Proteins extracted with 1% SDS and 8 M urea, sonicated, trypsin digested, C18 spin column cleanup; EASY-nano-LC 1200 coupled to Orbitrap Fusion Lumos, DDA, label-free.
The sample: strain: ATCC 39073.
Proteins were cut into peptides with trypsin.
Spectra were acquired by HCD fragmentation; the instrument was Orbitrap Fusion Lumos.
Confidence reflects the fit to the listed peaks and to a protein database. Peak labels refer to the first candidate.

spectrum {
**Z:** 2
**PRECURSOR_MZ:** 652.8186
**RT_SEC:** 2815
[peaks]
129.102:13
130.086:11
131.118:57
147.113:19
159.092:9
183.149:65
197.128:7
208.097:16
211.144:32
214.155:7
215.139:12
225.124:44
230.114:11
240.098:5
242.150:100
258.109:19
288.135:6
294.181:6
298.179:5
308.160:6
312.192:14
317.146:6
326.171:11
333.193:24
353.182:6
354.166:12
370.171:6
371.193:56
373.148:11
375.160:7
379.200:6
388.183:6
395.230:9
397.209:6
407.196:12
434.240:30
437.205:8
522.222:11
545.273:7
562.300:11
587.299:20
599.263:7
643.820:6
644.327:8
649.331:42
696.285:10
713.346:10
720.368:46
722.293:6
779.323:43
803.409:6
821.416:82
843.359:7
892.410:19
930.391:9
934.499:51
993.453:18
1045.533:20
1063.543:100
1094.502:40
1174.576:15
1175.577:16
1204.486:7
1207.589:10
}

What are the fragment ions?
129.102 [y1-H2O], 130.086 [y1-NH3], 147.113 [y1], 183.149 [a2], 211.144 [b2], 240.098 [internal GAE-H2O], 242.150 [internal LGA], 258.109 [internal GAE], 294.181 [b3-H2O], 312.192 [b3], 371.193 [internal LGAE], 395.230 [b4-H2O], 407.196 [y3], 522.222 [y4], 643.820 [p-H2O++], 644.327 [p-H2O++ 13C], 779.323 [y7], 892.410 [y8], 993.453 [y9], 1094.502 [y10], 1207.589 [y11]

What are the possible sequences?
PLTTLGAEDMEK
Confidence: very likely, 90%

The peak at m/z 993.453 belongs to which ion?
You are looking at y9 at m/z 993.453, which corresponds to the last 9 residues (TLGAEDMEK), charge 1+.